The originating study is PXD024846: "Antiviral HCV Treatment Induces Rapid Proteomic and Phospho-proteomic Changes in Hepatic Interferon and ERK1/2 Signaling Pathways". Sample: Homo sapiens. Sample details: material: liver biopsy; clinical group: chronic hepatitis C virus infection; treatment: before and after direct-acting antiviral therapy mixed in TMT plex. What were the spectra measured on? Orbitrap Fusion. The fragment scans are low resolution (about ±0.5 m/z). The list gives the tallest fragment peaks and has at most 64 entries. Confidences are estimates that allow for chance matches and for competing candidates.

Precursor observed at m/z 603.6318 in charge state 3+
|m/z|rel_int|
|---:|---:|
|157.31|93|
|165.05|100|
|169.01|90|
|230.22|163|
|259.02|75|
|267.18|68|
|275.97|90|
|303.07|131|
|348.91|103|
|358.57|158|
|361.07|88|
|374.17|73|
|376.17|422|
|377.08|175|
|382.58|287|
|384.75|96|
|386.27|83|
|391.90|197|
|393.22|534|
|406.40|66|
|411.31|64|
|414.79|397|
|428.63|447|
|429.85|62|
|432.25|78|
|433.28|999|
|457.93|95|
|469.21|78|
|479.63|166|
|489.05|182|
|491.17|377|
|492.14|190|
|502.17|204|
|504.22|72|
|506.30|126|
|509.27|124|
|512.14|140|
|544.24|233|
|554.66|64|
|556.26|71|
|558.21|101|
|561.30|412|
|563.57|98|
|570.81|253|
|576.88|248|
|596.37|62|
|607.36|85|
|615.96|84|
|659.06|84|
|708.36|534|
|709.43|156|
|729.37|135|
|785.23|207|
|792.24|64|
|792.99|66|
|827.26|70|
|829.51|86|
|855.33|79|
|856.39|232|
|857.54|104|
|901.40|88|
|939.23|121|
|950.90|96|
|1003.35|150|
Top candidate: [TMT6plex]-M[Oxidation]NPQS[Phospho]AFFQGK[TMT6plex]
Probability: 0.99
Modified residues: a TMT 6/10/11-plex tag on the N-terminus, oxidation on M1, phosphorylation on S5 and a TMT 6/10/11-plex tag on K11
Formula: C72[13C]8H124N17[15N]2O24PS
Precursor mass error: +0.1 ppm
Intensity explained: 44%
Protein match: Sterol carrier protein 2 (SCP2, P22307)
Location: 512-522
Organism: Homo sapiens
Neutral mass: 1807.874 Da
Marked peaks:
mz,ion
376.17,y1
393.22,b5-H3PO4²⁺
428.63,b6-H3PO4²⁺ or y5²⁺
433.28,y2
491.17,b2
502.17,b7-H3PO4²⁺
544.24,y3-NH3
561.30,y3
708.36,y4
709.43,y4 M+1
855.33,y5
856.39,b6-H3PO4
857.54,b6-H3PO4 M+1